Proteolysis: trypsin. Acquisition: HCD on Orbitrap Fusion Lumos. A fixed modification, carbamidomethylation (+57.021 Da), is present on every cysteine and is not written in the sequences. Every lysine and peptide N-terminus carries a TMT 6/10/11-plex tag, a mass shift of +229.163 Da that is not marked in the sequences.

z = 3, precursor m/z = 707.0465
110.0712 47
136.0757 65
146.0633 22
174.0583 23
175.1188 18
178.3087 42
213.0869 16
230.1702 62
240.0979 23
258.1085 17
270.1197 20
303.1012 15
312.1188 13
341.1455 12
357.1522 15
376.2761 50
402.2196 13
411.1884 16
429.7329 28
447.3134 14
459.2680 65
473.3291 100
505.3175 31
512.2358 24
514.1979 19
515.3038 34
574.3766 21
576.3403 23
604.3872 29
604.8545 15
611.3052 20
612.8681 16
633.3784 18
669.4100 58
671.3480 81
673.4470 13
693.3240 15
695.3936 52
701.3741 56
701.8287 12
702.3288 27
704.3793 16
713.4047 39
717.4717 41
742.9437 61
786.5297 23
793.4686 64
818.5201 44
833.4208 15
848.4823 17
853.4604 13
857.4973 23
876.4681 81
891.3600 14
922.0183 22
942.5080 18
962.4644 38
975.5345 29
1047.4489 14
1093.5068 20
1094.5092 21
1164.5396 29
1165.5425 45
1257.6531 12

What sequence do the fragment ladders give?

The neutral mass of the precursor (m/z 707.0465, 3+) is 2118.118 Da.

With water plus a proton (19.018) as the starting point, the y ladder from the C-terminus reads:
y1 376.2761: +357.2583 = K(+229.16)
y2 505.3175: +129.0414 = E
y3 604.3872: +99.0697 = V
y4 717.4717: +113.0845 = L/I
y5 818.5201: +101.0484 = T
Intact peptide (MH+) less the final y ion: 1300.60 = an unread stretch

b-ion ladder, read starting at the N-terminus, from a single proton (1.007):
b? 704.3793: +703.3720 = an unread stretch
b? 833.4208: +129.0415 = E
b? 962.4644: +129.0436 = E
b? 1093.5068: +131.0424 = M
b? 1164.5396: +71.0328 = A

Joining the ladders at b 1164.5396 and y 818.5201: 137.07 = H

So far the sequence reads [703.3720 Da]EEMAHTLVEK, with masses in place of the unread parts. Each L may be isoleucine.

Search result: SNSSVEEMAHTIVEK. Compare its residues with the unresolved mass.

703.3720 Da is [+229.1629]-SNSSV, whose residues add up to 703.370.
Calculated mass 2118.103 Da; observed 2118.118 Da.

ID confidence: 99%
Annotated peaks: 230.1702 (intact tag), 701.3741 (precursor-NH3(3+)), 376.2761 (y1), 110.0712 (immonium H), 818.5201 (y5), 717.4717 (y4), 962.4644 (b7), 505.3175 (y2), 1164.5396 (b9), 604.3872 (y3), 1094.5092 (b8+i), 1093.5068 (b8), 704.3793 (b5), 833.4208 (b6), 701.8287 (b11(2+))